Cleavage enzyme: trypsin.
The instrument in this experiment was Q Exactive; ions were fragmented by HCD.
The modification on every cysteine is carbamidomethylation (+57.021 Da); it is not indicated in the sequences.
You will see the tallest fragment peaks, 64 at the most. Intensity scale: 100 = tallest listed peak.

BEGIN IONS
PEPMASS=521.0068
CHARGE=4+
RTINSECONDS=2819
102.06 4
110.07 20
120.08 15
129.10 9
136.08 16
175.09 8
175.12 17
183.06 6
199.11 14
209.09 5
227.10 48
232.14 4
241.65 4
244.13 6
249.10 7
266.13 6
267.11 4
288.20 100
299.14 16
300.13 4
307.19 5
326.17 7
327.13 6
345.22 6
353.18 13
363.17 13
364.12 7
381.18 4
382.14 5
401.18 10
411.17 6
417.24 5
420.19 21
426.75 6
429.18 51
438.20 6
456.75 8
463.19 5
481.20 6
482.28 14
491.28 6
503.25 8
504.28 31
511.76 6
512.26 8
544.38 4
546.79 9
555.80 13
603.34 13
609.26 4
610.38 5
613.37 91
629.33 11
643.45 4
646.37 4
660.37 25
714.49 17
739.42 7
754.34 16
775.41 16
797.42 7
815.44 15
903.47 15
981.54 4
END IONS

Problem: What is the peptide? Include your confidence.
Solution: EHDVQNTFEELEKHLGR
Confidence: 99%

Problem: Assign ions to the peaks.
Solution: 175.12: y(1), 232.14: y(2), 345.22: y(3), 482.28: y(4), 241.65: y(4)^2, 610.38: y(5), 739.42: y(6), 426.75: y(7)^2, 981.54: y(8), 491.28: y(8)^2, 555.80: y(9)^2, 629.33: y(10)^2, 267.11: b(2), 382.14: b(3), 481.20: b(4), 609.26: b(5), 546.79: y(9)-H2O^2, 249.10: b(2)-H2O, 364.12: b(3)-H2O, 463.19: b(4)-H2O, 102.06: a(1), 363.17: int(NTF), 110.07: imm. H, 120.08: imm. F